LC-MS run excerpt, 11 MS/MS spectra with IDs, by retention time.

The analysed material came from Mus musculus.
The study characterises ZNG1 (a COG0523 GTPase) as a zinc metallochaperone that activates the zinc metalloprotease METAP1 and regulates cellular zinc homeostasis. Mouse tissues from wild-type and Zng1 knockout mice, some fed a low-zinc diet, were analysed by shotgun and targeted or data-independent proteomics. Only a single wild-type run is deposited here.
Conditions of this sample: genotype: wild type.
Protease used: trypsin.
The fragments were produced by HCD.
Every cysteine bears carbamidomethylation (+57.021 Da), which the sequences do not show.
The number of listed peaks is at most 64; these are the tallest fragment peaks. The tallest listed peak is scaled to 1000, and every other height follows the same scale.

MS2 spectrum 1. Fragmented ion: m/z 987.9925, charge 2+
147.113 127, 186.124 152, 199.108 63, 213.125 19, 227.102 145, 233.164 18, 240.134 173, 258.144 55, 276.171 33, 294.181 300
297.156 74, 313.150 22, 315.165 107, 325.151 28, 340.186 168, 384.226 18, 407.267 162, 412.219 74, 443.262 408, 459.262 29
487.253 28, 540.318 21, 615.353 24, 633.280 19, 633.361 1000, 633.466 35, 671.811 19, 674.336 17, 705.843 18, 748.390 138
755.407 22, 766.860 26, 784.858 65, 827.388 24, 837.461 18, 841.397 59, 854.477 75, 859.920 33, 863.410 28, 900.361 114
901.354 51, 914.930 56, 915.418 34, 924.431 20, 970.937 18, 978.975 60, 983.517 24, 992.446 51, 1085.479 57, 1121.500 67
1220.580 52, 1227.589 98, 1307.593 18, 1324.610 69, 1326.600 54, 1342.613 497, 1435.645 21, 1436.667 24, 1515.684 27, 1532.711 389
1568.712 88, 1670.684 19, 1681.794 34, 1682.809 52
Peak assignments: 147.11 is y1; 294.18 is y2; 407.27 is y3; 633.36 is y5; 748.39 is y6; 863.41 is y7; 992.45 is y8; 1121.50 is y9; 1220.58 is y10; 1435.65 is y12; 1532.71 is y13; 766.86 is y13++; 258.14 is b2; 315.17 is b3; 443.26 is b4; 540.32 is b5; 755.41 is b7; 854.48 is b8; 983.52 is b9; 1227.59 is b11; 1342.61 is b12; 671.81 is b12++; 1568.71 is b14; 784.86 is b14++; 1681.79 is b15; 841.40 is b15++; 914.93 is b16++; 276.17 is y2-H2O; 615.35 is y5-H2O; 1515.68 is y13-NH3; 915.42 is y16-NH3++; 240.13 is b2-H2O; 297.16 is b3-H2O; 1324.61 is b12-H2O; 978.98 is precursor-H2O++; 186.12 is int GK; 199.11 is int PT; 227.10 is int PE; 313.15 is int PTN; 340.19 is int PEL; 384.23 is int GKPT; 412.22 is int EGKP; 487.25 is int PELF; 1682.81 is b15 M+1
Candidate: KEGKPTNVEEDDPELFK (prob. 99%)

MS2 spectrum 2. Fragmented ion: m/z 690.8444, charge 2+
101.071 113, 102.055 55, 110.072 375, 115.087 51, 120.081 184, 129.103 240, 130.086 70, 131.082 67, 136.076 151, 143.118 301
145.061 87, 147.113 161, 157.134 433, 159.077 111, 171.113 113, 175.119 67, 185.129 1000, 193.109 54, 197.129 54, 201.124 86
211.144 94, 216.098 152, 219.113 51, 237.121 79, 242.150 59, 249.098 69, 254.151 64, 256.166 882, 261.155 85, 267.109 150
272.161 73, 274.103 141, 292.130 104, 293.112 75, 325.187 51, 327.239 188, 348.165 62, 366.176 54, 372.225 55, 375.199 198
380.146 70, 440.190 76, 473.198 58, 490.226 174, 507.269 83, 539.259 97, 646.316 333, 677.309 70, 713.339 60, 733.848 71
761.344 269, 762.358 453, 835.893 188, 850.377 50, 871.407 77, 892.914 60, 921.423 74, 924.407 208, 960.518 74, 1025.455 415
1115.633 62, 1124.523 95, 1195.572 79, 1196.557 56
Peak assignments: 147.11 is y1; 960.52 is y9; 159.08 is b2; 274.10 is b3; 129.10 is y1-H2O; 130.09 is y1-NH3; 131.08 is a2; 101.07 is immonium Q; 120.08 is immonium F
Candidate: SADFSQNTNVGIK (prob. 90%)

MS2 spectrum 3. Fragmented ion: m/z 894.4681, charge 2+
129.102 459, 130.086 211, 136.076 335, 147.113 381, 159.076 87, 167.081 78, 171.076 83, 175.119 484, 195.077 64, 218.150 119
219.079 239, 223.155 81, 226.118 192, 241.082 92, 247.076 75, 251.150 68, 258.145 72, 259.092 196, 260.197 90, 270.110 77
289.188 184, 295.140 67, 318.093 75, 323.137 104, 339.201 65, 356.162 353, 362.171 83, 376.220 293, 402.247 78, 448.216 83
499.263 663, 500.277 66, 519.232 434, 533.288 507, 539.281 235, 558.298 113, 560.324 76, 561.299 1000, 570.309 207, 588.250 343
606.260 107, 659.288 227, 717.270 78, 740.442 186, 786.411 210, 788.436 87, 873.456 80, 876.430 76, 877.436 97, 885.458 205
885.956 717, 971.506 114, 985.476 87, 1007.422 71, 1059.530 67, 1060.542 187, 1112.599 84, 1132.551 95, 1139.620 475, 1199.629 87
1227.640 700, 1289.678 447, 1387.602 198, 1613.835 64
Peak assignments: 175.12 is y1; 448.22 is y4; 561.30 is y5; 1289.68 is y13; 499.26 is b4; 1112.60 is b11; 1227.64 is b12; 1613.84 is b16; 885.46 is precursor-H2O++; 885.96 is precursor-NH3++; 258.15 is int IGS
Candidate: RVQDLTAGGITDIGSER (prob. 90%)

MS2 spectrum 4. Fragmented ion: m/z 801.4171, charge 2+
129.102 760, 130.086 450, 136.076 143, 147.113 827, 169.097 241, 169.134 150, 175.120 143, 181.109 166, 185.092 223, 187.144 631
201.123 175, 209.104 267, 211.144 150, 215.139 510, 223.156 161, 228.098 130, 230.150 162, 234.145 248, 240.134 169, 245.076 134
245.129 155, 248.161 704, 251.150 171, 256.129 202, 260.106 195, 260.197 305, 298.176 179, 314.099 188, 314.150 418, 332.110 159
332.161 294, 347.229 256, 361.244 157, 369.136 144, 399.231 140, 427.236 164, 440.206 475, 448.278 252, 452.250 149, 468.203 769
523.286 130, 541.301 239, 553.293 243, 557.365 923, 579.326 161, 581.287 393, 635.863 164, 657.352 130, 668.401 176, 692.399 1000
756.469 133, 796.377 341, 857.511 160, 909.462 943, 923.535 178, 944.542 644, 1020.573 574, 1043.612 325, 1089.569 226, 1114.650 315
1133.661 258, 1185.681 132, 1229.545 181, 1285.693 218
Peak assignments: 147.11 is y1; 260.20 is y2; 923.54 is y8; 579.33 is y10++; 635.86 is y11++; 245.08 is b2; 332.11 is b3; 1229.55 is b11; 129.10 is y1-H2O; 130.09 is y1-NH3; 314.10 is b3-H2O; 136.08 is immonium Y
Candidate: EDSLAYHNDIALLK (prob. 90%)
Looks chimeric with: TLTTAAVSTAQPILSK, 2+, precursor 801.46. Ions: 215.14 is b2; 234.15 is y2; 347.23 is y3; 557.37 is y5; 857.51 is y8; 944.54 is y9; 1043.61 is y10; 1114.65 is y11; 1185.68 is y12

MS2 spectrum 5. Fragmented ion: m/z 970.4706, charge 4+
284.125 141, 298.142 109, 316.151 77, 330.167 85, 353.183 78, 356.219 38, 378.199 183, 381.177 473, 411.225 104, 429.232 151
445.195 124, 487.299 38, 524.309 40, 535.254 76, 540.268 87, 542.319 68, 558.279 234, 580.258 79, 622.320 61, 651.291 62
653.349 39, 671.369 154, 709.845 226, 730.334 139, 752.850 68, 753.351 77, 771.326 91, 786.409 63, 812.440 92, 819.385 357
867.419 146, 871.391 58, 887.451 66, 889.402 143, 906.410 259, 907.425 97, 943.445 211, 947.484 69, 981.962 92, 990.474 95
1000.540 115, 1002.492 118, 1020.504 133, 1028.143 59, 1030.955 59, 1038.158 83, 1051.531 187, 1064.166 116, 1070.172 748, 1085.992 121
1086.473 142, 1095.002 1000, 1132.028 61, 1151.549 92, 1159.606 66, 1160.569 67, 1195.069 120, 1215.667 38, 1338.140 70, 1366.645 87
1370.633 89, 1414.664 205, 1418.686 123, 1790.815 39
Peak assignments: 378.20 is y4; 580.26 is y6; 651.29 is y7; 819.39 is y9; 947.48 is y10; 1418.69 is y14; 709.85 is y14++; 867.42 is y17++; 981.96 is y19++; 1095.00 is y21++; 730.33 is y21+++; 1151.55 is y22++; 1195.07 is y23++; 1414.66 is y28++; 943.45 is y28+++; 1070.17 is y32+++; 429.23 is b4; 542.32 is b5; 671.37 is b6; 1051.53 is b10; 1085.99 is y21-H2O++; 1086.47 is y21-NH3++; 411.23 is b4-H2O; 524.31 is b5-H2O; 653.35 is b6-H2O; 284.13 is int PGE; 298.14 is int LDS-H2O; 316.15 is int LDS; 330.17 is int SLE; 381.18 is int EPPG; 445.20 is int DSLE; 535.25 is int PPGEPG
Candidate: LLDSLEPPGEPGPSTSIPENDTVDGREEKPAASDSSGK (prob. 90%)

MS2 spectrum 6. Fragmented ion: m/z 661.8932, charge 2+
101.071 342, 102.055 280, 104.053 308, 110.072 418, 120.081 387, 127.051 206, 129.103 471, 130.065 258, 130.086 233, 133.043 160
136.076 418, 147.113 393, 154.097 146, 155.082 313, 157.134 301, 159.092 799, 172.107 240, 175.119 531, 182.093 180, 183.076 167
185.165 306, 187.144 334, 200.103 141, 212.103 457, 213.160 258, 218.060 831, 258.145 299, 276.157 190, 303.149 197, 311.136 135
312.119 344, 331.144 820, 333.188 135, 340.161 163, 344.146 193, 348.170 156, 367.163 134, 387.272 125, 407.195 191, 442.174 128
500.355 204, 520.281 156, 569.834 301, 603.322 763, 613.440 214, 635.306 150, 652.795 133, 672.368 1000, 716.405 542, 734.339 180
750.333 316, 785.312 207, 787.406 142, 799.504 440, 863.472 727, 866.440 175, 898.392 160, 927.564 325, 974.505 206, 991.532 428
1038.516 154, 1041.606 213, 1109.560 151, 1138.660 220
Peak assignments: 175.12 is y1; 387.27 is y3; 500.36 is y4; 613.44 is y5; 799.50 is y7; 927.56 is y8; 1041.61 is y9; 1138.66 is y10; 569.83 is y10++; 157.13 is a2; 101.07 is immonium Q; 102.06 is immonium E
Candidate: AIPNQGEILVIR (prob. 90%)
Looks chimeric with: CGLQFLGNVASR, 2+, precursor 661.34. Ions: 218.06 is b2; 331.14 is b3; 333.19 is y3; 603.32 is y6; 716.41 is y7; 863.47 is y8; 991.53 is y9

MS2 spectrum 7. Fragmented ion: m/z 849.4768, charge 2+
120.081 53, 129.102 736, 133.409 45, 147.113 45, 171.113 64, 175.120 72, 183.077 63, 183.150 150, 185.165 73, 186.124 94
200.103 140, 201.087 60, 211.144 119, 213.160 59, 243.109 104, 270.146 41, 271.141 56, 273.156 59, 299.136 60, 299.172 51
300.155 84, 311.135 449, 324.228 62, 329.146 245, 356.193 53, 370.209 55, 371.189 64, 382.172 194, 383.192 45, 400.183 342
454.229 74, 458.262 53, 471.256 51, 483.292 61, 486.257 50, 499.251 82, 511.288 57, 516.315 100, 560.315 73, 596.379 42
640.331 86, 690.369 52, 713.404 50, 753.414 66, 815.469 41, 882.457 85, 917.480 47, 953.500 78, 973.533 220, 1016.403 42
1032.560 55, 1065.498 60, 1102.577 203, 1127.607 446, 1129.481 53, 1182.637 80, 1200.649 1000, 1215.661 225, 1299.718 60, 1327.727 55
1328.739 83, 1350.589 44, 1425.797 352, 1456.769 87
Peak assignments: 175.12 is y1; 516.32 is y4; 815.47 is y7; 973.53 is y9; 1102.58 is y10; 1215.66 is y11; 1328.74 is y12; 1425.80 is y13; 713.40 is y13++; 273.16 is b3; 370.21 is b4; 483.29 is b5; 596.38 is b6; 1182.64 is b12; 753.41 is b15-H2O++; 300.16 is int LEG; 324.23 is int PIL
Candidate: SGKPILEGTALDEVLR (prob. 99%)

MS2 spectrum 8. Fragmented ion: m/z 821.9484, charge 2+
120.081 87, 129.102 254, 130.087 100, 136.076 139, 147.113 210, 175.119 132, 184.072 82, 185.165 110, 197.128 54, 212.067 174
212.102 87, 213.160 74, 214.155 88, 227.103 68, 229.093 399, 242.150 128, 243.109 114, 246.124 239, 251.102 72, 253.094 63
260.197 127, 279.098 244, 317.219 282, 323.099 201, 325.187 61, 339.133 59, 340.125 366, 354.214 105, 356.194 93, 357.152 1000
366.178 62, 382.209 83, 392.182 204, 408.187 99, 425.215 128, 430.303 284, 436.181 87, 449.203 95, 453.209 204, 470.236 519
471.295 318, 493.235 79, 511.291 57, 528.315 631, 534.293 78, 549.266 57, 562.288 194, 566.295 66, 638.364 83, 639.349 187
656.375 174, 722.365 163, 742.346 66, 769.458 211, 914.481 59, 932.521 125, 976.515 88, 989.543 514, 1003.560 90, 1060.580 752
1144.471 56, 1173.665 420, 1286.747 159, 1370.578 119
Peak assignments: 147.11 is y1; 260.20 is y2; 471.30 is y4; 528.32 is y5; 656.38 is y6; 769.46 is y7; 932.52 is y8; 989.54 is y9; 1060.58 is y10; 1173.67 is y11; 1286.75 is y12; 229.09 is b2; 357.15 is b3; 470.24 is b4; 129.10 is y1-H2O; 130.09 is y1-NH3; 511.29 is y5-NH3; 639.35 is y6-NH3; 212.07 is b2-NH3; 340.13 is b3-NH3; 453.21 is b4-NH3; 566.30 is b5-NH3; 212.10 is int PN; 214.16 is int QL-CO; 242.15 is int QL; 243.11 is int NQ; 325.19 is int PNI; 356.19 is int NQL; 382.21 is int GPNI; 136.08 is immonium Y
Candidate: NNQLIAGYLQGPNIK (prob. 99%)

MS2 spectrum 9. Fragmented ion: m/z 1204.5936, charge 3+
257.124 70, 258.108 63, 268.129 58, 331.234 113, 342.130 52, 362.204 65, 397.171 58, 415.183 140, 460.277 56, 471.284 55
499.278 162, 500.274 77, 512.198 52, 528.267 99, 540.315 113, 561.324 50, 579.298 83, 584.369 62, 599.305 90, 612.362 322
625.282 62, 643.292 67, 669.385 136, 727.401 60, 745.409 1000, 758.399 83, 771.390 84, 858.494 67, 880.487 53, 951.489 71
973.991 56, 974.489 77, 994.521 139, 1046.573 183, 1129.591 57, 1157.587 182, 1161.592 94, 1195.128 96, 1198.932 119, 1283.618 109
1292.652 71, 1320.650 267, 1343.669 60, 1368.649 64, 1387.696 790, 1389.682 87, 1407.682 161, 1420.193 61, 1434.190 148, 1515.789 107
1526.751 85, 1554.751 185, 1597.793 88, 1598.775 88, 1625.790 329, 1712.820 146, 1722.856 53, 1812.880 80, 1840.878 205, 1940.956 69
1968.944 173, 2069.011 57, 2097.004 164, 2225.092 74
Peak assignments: 331.23 is y3; 460.28 is y4; 561.32 is y5; 745.41 is y7; 858.49 is y8; 1046.57 is y10; 1161.59 is y11; 1387.70 is y13; 1515.79 is y14; 758.40 is y14++; 499.28 is b4; 612.36 is b5; 669.39 is b6; 880.49 is b8; 994.52 is b9; 1157.59 is b10; 579.30 is b10++; 1320.65 is b11; 1407.68 is b12; 1554.75 is b13; 1625.79 is b14; 1712.82 is b15; 1840.88 is b16; 1968.94 is b17; 2097.00 is b18; 2225.09 is b19; 1283.62 is b22++; 1434.19 is b25++; 727.40 is y7-H2O; 1597.79 is y29-H2O++; 1389.68 is b12-H2O; 1368.65 is b24-H2O++; 471.28 is a4; 584.37 is a5; 1129.59 is a10; 1292.65 is a11; 1526.75 is a13; 1812.88 is a16; 2069.01 is a18; 1198.93 is precursor-NH3+++; 257.12 is int QQ; 342.13 is int PED; 415.18 is int PSTE; 528.27 is int PSTEL; 599.31 is int PSTELA; 643.29 is int PEDSTI
Candidate: RGWVLGPNNYYSFASQQQKPEDSTIPSTELAK (prob. 99%)
Looks chimeric with: SLSNVIAHEISHSWTGNLVTNK, 2+, precursor 1204.12. Ions: 362.20 is y3; 951.49 is b9; 1343.67 is y12; 1722.86 is y15

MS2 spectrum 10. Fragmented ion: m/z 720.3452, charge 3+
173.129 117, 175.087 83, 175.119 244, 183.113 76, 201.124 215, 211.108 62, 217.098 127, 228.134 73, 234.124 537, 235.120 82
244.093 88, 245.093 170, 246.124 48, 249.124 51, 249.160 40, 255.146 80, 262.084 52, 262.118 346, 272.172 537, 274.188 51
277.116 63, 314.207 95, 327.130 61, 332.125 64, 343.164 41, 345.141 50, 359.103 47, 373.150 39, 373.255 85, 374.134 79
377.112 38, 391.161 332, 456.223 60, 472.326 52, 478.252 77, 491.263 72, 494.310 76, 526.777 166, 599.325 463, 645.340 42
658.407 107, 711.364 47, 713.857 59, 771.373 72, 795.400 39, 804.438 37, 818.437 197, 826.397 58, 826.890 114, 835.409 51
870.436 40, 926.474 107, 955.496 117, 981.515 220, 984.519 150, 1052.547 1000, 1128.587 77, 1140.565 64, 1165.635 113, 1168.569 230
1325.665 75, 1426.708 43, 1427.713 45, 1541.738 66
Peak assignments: 175.12 is y1; 274.19 is y2; 373.26 is y3; 472.33 is y4; 658.41 is y5; 818.44 is y6; 955.50 is y7; 478.25 is y7++; 1052.55 is y8; 526.78 is y8++; 1165.64 is y9; 1325.67 is y10; 1426.71 is y11; 713.86 is y11++; 1541.74 is y12; 771.37 is y12++; 835.41 is y13++; 262.12 is b2; 391.16 is b3; 826.40 is y13-H2O++; 826.89 is y13-NH3++; 245.09 is b2-NH3; 373.15 is b3-H2O; 374.13 is b3-NH3; 234.12 is a2; 228.13 is int VQ; 235.12 is int PH; 244.09 is int QD; 249.12 is int FE-CO; 262.08 is int TC; 277.12 is int FE; 327.13 is int QDT-H2O; 343.16 is int VQD; 345.14 is int QDT; 359.10 is int DTC-H2O; 377.11 is int DTC; 1427.71 is y11 M+1
Candidate: NFEVQDTCLPHCWVVVR (prob. 99%)

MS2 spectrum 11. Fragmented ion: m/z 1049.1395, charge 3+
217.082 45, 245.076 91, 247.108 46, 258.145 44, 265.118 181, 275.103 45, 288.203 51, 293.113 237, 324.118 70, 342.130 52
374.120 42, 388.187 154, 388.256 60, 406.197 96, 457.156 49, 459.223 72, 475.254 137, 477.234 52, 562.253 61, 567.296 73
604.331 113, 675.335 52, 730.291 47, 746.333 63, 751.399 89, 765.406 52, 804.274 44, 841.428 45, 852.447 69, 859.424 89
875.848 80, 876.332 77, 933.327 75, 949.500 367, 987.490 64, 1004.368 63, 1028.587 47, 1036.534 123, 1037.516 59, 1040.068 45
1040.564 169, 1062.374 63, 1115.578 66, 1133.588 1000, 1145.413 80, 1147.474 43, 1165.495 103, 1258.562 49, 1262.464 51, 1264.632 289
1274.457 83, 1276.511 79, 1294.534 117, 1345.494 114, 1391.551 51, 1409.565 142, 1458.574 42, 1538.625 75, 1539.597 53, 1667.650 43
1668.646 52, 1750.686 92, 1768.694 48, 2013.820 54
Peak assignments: 388.26 is y3; 604.33 is y5; 751.40 is y6; 852.45 is y7; 949.50 is y8; 475.25 is y8++; 1036.53 is y9; 1133.59 is y10; 567.30 is y10++; 1264.63 is y11; 293.11 is b2; 406.20 is b3; 477.23 is b4; 1165.50 is b9; 1294.53 is b10; 1409.57 is b11; 1667.65 is b13; 1768.69 is b14; 1147.47 is b19++; 258.15 is y2-NH3; 1115.58 is y10-H2O; 275.10 is b2-H2O; 388.19 is b3-H2O; 459.22 is b4-H2O; 1391.55 is b11-H2O; 1750.69 is b14-H2O; 875.85 is b14-H2O++; 876.33 is b14-NH3++; 265.12 is a2; 217.08 is int SE; 245.08 is int ED; 374.12 is int EDE; 562.25 is int PTFSE; 675.34 is int PTFSEL; 1668.65 is b13 M+1
Candidate: EYLAECRDQEDEETIMPSPTFSELQK (prob. 99%)